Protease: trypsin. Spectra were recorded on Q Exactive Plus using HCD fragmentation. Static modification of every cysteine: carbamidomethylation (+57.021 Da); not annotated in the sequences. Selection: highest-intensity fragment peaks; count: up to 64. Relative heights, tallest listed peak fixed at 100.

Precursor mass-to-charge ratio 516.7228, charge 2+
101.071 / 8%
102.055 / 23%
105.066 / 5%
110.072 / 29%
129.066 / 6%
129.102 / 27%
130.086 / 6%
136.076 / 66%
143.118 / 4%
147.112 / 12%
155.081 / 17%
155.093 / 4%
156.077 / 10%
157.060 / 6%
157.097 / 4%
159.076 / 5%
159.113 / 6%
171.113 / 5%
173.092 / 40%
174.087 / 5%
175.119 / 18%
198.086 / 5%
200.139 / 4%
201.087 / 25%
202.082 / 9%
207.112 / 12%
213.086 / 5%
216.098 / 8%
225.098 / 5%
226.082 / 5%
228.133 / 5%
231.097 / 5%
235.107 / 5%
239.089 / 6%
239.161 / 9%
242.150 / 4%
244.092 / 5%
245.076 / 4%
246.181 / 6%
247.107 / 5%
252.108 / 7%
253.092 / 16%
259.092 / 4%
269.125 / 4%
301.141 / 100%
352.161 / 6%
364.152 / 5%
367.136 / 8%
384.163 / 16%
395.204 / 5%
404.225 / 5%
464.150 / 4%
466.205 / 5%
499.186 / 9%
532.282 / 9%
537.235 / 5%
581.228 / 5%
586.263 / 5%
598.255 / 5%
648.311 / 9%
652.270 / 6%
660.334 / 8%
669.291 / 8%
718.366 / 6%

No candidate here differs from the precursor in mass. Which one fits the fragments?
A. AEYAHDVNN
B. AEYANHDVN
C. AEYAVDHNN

C; AEYAVDHNN.

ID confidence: almost certain
Marked peaks: 247.107 is y2 +NN, 384.163 is y3 +H, 499.186 is y4 +D, 598.255 is y5 +V, 669.291 is y6 +A, 201.087 is b2 +AE, 364.152 is b3 +Y, 367.136 is y3-NH3, 581.228 is y5-NH3, 652.270 is y6-NH3, 173.092 is a2, 352.161 is internal VDH, 466.205 is internal VDHN, 102.055 is immonium E, 110.072 is immonium H, 136.076 is immonium Y